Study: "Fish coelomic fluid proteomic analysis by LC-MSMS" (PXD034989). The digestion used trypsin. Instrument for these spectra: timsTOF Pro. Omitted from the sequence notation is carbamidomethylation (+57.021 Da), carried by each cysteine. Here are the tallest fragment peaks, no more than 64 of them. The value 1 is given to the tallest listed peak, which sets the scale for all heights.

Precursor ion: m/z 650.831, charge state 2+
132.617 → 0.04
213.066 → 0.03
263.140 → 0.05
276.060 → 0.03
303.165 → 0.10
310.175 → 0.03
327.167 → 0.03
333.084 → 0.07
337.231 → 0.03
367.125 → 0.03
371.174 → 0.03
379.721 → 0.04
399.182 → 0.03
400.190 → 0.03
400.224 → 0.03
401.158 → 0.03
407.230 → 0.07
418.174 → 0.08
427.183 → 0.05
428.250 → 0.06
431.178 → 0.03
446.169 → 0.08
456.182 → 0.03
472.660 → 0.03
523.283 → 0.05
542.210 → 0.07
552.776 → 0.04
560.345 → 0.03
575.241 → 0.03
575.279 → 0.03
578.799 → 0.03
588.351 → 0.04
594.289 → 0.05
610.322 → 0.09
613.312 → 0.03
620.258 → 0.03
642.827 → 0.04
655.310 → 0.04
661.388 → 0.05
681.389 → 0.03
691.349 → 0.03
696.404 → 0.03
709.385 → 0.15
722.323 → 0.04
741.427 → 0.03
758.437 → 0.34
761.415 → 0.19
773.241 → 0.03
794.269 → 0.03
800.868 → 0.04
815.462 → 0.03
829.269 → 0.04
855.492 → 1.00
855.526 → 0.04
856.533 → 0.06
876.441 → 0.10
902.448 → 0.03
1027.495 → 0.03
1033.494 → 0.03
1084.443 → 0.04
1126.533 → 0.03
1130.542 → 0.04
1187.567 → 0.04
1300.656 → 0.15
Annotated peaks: 560.345 y5; 661.388 y6; 758.437 y7; 379.721 y7^2+; 855.492 y8; 428.250 y8^2+; 1130.542 y10; 1187.567 y11; 594.289 y11^2+; 446.169 b4; 418.174 a4; 1300.656 precursor; 327.167 internal-PTQ; 333.084 internal-GDC; 523.283 internal-PPTQV; 610.322 internal-PPTQVS
Possible sequences:
1. LGDCPPTQVSVK (confidence 99%)
Matched intensity: 50%
Backbone bonds with an ion: 6 of 11
Observed mass: 1299.647 Da
Order taken from the database: D3-C4, Q8-K12